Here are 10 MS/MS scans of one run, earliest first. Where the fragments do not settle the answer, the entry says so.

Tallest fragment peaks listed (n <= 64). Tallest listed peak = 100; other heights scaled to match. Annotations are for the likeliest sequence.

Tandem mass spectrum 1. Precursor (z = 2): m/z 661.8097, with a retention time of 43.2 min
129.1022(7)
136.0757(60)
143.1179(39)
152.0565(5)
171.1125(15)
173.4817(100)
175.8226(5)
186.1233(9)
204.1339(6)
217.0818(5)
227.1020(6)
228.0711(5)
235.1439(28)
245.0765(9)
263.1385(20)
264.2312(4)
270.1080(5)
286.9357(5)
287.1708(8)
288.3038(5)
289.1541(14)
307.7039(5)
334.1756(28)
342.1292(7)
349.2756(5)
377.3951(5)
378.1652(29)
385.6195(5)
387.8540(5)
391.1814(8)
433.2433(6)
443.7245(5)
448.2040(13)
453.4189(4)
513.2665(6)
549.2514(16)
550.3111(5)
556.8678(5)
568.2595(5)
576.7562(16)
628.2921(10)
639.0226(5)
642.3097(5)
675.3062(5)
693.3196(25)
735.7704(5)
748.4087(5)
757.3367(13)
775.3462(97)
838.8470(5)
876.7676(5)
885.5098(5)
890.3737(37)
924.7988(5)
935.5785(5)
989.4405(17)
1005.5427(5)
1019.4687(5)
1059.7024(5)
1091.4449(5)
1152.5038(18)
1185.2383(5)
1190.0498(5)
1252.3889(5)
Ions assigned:
  775.3462 y7
  136.0757 Y immonium
  143.1179 a2
  890.3737 y8
  378.1652 YVD internal
  235.1439 VY-CO internal
  334.1756 b3
  263.1385 VY internal
  1152.5038 y10
  989.4405 y9
  549.2514 y5
  576.7562 y10++
  171.1125 b2
  757.3367 y7-H2O
  448.2040 y4
  245.0765 y2-H2O
  186.1233 GK internal
  391.1814 y3
  287.1708 TGK internal
  342.1292 DPE internal
  513.2665 PETGK internal
  227.1020 PE internal
  433.2433 b4
  642.3097 PETGKE internal
Suggested sequence: AVYVDPETGKED (0.99)
Peptide ends: one end was not made by the enzyme | Order not fixed by the main ion series: A1-V2, P6-E7, K10-D12

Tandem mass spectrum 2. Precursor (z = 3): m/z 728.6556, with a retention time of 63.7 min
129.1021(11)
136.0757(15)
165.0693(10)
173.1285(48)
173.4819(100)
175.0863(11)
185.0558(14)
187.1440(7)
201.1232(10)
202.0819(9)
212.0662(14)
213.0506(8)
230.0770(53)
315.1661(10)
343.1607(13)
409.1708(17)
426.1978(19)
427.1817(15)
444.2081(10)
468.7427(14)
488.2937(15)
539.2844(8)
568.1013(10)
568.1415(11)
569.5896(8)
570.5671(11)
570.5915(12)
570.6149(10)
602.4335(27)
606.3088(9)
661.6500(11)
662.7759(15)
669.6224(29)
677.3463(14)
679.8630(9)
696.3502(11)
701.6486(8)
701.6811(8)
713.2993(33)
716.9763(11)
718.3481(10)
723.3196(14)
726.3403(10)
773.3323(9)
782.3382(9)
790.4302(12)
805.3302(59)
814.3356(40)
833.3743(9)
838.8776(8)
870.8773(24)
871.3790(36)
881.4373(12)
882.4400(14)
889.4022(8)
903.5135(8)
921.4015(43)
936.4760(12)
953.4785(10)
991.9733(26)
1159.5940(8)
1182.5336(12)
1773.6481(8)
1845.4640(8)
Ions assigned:
  805.3302 y13-H2O++
  230.0770 b2
  921.4015 y15++
  814.3356 y13++
  871.3790 y14++ iso1
  713.2993 y12++
  870.8773 y14++
  426.1978 b4-H2O
  427.1817 b4-NH3
  662.7759 y11++
  488.2937 y4
  212.0662 b2-H2O
  343.1607 b3
  718.3481 y6
  315.1661 a3
  444.2081 b4
  833.3743 y7
  202.0819 a2
  782.3382 y13-CH4SO++
  838.8776 y14-CH4SO++
  539.2844 b5-H2O
  213.0506 b2-NH3
  889.4022 y15-CH4SO++
Suggested sequence: DNLTLW[Oxidation]TSEM[Oxidation]QDDDKNRA (0.90)
Order not fixed by the main ion series: D1-N2, S8-Q11, K15-A18

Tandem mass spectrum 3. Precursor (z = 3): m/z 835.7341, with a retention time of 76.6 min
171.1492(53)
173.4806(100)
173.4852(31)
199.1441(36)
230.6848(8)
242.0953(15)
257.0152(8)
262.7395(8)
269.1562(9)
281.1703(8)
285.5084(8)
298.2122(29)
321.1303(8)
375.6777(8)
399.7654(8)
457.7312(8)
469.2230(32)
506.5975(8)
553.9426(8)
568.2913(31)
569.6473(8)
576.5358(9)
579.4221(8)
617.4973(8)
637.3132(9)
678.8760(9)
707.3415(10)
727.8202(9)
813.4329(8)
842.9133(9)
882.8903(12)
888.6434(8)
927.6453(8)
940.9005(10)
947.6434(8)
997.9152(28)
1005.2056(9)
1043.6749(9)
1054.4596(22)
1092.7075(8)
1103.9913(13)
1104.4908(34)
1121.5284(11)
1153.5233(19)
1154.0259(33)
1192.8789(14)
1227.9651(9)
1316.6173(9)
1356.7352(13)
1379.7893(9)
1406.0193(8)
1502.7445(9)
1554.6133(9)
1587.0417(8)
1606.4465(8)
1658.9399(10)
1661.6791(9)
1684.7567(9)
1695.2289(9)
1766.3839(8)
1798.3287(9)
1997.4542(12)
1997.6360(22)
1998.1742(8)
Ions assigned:
  171.1492 a2
  199.1441 b2
  1104.4908 y10-NH3
  1154.0259 y20++ iso1
  298.2122 b3
  997.9152 y17++
  1054.4596 y18++
  1153.5233 y20++
  1103.9913 y19++
  882.8903 y15++
  1121.5284 y10
  707.3415 y6
  1684.7567 b15
Suggested sequence: VVVVIDDEDRENEGDLIM[Oxidation]NADK selected as M+1 (0.90)
Order not fixed by the main ion series: E8-N12, E13-D15, I17-K22

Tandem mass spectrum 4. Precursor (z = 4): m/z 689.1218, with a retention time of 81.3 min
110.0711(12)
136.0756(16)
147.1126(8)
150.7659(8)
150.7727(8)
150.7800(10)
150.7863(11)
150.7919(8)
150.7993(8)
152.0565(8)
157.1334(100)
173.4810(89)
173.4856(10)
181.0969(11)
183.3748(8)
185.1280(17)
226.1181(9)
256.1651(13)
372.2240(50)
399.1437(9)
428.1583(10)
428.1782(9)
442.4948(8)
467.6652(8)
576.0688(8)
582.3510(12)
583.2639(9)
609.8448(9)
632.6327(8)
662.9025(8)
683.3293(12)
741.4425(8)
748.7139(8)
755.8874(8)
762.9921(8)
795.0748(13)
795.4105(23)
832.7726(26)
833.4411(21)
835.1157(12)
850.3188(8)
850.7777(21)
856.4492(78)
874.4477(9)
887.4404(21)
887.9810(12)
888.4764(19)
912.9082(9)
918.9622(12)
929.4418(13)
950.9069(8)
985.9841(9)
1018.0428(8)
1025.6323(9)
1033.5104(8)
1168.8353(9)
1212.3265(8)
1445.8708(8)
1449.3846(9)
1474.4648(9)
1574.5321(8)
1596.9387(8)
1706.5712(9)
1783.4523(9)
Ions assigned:
  157.1334 a2
  856.4492 y23+++
  372.2240 y3
  832.7726 y22+++
  795.4105 y21+++ iso1
  888.4764 y16++ iso1
  185.1280 b2
  256.1651 b3
  795.0748 y21+++
  110.0711 H immonium
  887.9810 y16++
  1025.6323 y9
  399.1437 M[Oxidation]NH internal
  428.1782 PNTD internal
  147.1126 y1
Suggested sequence: AIAIM[Oxidation]NHPIPNTDNAHSVQIILPQK selected as M+2 (0.75)

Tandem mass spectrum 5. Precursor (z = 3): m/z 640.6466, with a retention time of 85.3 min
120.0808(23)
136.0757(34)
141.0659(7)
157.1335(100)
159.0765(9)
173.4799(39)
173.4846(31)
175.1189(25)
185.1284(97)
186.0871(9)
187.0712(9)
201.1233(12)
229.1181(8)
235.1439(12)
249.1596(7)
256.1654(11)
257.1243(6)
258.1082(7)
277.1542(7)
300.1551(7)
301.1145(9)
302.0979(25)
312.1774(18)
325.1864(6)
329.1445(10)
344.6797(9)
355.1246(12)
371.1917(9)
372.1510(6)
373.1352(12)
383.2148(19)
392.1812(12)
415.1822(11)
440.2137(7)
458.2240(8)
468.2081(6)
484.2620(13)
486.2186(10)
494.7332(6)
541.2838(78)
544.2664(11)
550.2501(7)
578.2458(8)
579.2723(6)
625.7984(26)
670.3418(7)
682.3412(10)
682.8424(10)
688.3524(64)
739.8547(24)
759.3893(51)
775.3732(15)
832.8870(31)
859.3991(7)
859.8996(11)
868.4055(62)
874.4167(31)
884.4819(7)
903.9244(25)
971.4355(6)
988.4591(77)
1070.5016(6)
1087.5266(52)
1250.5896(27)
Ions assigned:
  157.1335 a2
  185.1284 b2
  541.2838 y5
  988.4591 y9
  688.3524 y6
  868.4055 y16++
  1087.5266 y10
  759.3893 y7
  136.0757 Y immonium
  832.8870 y15++
  874.4167 y8
  1250.5896 y11
  625.7984 y11++
  302.0979 N[Deamidated]AD internal
  903.9244 y17++
  175.1189 y1
  739.8547 y13++
  120.0808 F immonium
  383.2148 y3
  312.1774 y2
  775.3732 y14++
  484.2620 y4
  201.1233 DL-CO internal
  373.1352 AN[Deamidated]AD internal
  392.1812 DLY internal
  859.8996 y16-NH3++
  256.1654 b3
  415.1822 N[Deamidated]ADL internal
  544.2664 y10++
  682.8424 y12++ iso1
  682.3412 y12++
  486.2186 y9-NH3++
  329.1445 VND internal
  301.1145 NDA internal
  159.0765 GT internal
  371.1917 b4
  344.6797 y6++
  187.0712 AN[Deamidated] internal
  229.1181 DL internal
  300.1551 ADL internal
  277.1542 LY internal
  258.1082 AAN[Deamidated] internal
  670.3418 b7
  249.1596 LY-CO internal
  141.0659 GT-H2O internal
  859.3991 y16-H2O++
  579.2723 y16+++
  971.4355 y9-NH3
  1070.5016 y10-NH3
  494.7332 y9++
Suggested sequence: LAAN[Deamidated]ADLYVNDAFGTAHR (0.99)
Order not fixed by the main ion series: none

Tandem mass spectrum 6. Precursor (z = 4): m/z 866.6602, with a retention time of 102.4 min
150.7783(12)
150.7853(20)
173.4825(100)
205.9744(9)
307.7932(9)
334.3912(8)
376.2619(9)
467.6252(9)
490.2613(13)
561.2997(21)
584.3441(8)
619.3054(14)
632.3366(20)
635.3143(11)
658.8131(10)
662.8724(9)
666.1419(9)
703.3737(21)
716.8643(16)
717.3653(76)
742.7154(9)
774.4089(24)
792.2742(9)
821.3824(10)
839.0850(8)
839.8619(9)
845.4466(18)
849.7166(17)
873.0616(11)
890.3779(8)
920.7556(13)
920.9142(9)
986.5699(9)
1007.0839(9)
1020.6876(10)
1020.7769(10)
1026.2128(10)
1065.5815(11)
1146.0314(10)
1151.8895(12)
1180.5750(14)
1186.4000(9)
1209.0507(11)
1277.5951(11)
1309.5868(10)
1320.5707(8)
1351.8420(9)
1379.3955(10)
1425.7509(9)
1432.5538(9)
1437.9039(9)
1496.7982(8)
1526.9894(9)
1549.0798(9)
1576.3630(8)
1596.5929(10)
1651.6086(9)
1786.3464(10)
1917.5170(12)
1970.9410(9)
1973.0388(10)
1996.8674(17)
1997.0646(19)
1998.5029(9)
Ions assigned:
  774.4089 y10
  561.2997 y7
  703.3737 y9
  632.3366 y8
  845.4466 y11
  490.2613 y6
  1209.0507 b23++
  873.0616 b25+++
Suggested sequence: AGDEATALIEEHYDKLC[Carbamidomethyl]TGEAAAEAAAAAAAGGTGK selected as M+2 (0.60)

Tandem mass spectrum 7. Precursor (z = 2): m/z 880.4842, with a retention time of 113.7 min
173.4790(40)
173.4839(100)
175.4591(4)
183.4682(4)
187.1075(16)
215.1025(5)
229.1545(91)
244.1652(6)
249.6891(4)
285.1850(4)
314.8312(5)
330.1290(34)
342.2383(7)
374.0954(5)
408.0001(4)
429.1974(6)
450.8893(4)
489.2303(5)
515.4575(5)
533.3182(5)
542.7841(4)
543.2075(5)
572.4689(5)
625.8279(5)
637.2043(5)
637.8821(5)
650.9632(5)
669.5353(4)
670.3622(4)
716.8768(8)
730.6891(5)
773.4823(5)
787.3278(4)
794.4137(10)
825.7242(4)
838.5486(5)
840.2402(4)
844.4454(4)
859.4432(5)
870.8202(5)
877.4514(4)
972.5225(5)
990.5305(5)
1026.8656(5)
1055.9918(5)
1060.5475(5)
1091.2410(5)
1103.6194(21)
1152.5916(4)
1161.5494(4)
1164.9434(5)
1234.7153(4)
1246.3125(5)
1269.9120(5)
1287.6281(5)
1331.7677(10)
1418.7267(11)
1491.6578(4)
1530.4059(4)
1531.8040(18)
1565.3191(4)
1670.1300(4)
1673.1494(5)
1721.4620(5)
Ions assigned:
  229.1545 y2
  330.1290 b3
  1531.8040 b16
  187.1075 a2
  1418.7267 b15
  1331.7677 y14
  342.2383 y3
  429.1974 b4
  1060.5475 b11
  215.1025 b2
  1287.6281 b14-H2O
  1234.7153 y13
Suggested sequence: DVDVPVIGGHAGSTILPL (0.90)
Peptide ends: one end was not made by the enzyme | Order not fixed by the main ion series: D1-V2, V6-A11, G12-I15, P17-L18

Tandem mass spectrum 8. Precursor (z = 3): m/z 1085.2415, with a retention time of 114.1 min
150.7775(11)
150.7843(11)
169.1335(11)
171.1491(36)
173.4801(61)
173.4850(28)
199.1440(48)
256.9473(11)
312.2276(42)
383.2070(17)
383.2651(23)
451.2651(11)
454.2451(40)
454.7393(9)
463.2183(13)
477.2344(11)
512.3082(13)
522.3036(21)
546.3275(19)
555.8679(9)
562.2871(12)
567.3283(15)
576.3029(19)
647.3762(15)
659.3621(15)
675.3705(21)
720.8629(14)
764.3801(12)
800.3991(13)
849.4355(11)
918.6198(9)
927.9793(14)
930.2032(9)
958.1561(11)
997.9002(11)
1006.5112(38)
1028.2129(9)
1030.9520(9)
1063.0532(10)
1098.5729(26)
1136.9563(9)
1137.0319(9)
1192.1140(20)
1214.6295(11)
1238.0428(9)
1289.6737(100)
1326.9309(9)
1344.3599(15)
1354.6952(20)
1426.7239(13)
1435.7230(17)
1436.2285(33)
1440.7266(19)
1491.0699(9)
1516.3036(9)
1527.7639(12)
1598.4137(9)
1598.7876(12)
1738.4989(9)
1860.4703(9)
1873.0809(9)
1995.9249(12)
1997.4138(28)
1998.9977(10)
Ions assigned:
  1289.6737 y24++
  199.1440 b2
  312.2276 b3
  454.2451 PVWA internal
  1006.5112 y19++
  171.1491 a2
  1436.2285 y26++ iso1
  1098.5729 y21++
  383.2651 b4
  675.3705 b6
  522.3036 y4
  1440.7266 y12
  546.3275 b5
  1435.7230 y26++
  383.2070 PVW internal
  647.3762 a6
  659.3621 y5
  567.3283 PVWAI internal
  720.8629 y12++
  1426.7239 y26-H2O++
  1527.7639 y13
  1598.7876 y14
  764.3801 y13++
  477.2344 LAYE internal
  451.2651 y3
  1214.6295 y10
  849.4355 y15++
  1063.0532 y20++
Suggested sequence: VVLAYEPVWAIGTGVVASPEQAQEVHAYLR selected as M+1 (0.99)
Order not fixed by the main ion series: P7-W9, G12-V15, P19-E20, Q21-V25, Y28-R30

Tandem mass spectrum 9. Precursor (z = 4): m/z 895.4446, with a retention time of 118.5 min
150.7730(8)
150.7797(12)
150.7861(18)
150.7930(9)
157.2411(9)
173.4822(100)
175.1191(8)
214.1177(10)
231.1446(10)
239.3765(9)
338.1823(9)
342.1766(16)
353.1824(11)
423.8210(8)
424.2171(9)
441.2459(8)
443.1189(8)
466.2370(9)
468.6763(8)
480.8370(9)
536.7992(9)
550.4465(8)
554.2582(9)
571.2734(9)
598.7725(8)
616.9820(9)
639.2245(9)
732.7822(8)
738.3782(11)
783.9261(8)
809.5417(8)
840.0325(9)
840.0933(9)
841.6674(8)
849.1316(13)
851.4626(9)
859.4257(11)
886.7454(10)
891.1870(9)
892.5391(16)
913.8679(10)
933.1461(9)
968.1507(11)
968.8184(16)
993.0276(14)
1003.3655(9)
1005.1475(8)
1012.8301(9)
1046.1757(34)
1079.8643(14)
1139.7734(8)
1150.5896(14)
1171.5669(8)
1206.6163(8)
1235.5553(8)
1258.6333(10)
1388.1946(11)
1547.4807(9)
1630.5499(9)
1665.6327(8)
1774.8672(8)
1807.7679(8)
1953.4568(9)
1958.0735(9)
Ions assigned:
  1046.1757 y28+++
  342.1766 b4
  993.0276 y17++
  1150.5896 y20++
  968.1507 y26+++
  738.3782 y6
  859.4257 y31++++
  1258.6333 y22++
  214.1177 b3
  338.1823 y2
  424.2171 b5-NH3
  554.2582 y4
  851.4626 y7
  441.2459 b5
  1206.6163 y21-NH3++
  841.6674 y30++++
  175.1191 y1
Suggested sequence: AAAQVSM[Oxidation]GTDISESDLDNIKDLAHQVIALSEYR selected as M+2 (0.90)
Order not fixed by the main ion series: S6-M7, G8-I11, S12-E13, S14-L16, D17-V26, A28-L29, S30-E31

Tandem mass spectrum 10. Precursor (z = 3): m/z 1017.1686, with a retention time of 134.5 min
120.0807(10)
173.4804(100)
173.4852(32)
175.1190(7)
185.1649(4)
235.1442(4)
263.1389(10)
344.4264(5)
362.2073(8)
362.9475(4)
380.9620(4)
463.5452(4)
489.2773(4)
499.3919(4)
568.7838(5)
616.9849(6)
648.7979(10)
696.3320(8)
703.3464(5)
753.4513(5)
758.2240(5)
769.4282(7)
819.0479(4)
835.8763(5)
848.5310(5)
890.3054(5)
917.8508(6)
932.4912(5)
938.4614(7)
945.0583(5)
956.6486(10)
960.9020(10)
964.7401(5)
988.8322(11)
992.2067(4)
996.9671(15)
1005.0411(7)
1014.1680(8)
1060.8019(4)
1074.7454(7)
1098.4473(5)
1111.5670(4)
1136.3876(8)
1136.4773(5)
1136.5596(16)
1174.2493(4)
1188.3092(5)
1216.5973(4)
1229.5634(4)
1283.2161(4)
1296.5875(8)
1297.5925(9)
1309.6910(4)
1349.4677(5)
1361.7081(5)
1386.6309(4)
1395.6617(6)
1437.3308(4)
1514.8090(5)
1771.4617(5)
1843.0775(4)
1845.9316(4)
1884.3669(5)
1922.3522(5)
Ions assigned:
  1136.5596 y10
  648.7979 y11++
  263.1389 b2
  120.0807 F immonium
  1297.5925 y11 iso1
  1296.5875 y11
  696.3320 y6
  362.2073 b3
  938.4614 y8
  769.4282 b6
  175.1190 y1
  1395.6617 y12
  568.7838 y10++
  932.4912 b7
  235.1442 a2
Suggested sequence: YVVLFFYPLDFTFVC[Carbamidomethyl]PTEITAFSDR selected as M+2 (0.90)
Order not fixed by the main ion series: Y1-V2, L4-F6, P8-F13, P16-T17, E18-I19, T20-D24

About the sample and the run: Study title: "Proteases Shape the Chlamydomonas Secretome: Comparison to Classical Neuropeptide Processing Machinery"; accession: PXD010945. Organism: Chlamydomonas reinhardtii. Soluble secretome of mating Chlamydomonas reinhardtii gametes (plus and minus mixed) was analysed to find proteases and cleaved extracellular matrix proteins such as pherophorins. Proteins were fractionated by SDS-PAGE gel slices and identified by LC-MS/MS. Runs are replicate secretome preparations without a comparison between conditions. The sample: material: soluble secretome of mating gametes; extract: SDS-PAGE gel slice, tryptic digest. The protease here was trypsin. These are HCD spectra acquired on Orbitrap Fusion.